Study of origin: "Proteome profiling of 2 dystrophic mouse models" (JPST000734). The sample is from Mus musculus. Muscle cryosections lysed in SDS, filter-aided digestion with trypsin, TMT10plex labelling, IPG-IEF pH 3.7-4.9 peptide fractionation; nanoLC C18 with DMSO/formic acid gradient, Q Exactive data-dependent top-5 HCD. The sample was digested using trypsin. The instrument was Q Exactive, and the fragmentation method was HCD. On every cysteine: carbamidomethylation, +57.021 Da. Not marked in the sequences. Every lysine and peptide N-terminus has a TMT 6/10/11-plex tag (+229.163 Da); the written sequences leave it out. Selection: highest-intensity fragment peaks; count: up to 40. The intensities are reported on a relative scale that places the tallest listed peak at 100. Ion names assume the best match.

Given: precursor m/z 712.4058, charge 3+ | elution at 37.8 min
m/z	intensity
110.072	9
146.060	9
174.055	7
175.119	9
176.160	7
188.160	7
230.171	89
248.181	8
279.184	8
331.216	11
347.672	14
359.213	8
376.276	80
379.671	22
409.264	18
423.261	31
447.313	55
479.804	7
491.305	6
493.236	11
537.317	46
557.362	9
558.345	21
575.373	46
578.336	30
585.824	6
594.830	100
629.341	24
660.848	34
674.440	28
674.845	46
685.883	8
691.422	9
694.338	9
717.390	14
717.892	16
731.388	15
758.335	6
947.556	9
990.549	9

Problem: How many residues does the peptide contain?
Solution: Peptide length = 12 residues.

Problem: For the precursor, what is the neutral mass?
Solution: The calculation (m/z − 1.00728) × 3 returns 2134.196 Da.

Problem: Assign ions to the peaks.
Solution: [(376.276, "y1 +K"), (447.313, "y2 +A"), (575.373, "y3 +Q"), (674.440, "y4 +V"), (947.556, "y6 +CL"), (359.213, "b1 +E"), (423.261, "b3^2+ +KE"), (479.804, "b4^2+ +I"), (537.317, "b5^2+ +D"), (594.830, "b6^2+ +D"), (674.845, "b7^2+ +C"), (731.388, "b8^2+ +L"), (557.362, "y3-H2O"), (558.345, "y3-NH3"), (585.824, "b6-H2O^2+"), (331.216, "a1"), (230.171, "intact tag")]

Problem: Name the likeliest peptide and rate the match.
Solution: EKEIDDCLVQAK
Conf.: confident, 99%

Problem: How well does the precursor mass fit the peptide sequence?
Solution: Using the theoretical m/z of 712.4044, one obtains an error of +2.0 ppm.

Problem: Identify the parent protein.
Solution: Receptor expression-enhancing protein 1 (Reep1, Q8BGH4), residues 100 to 111.

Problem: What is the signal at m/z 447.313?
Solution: The peak at m/z 447.313 is the ion y2, which here means the last 2 residues (AK), charge 1+.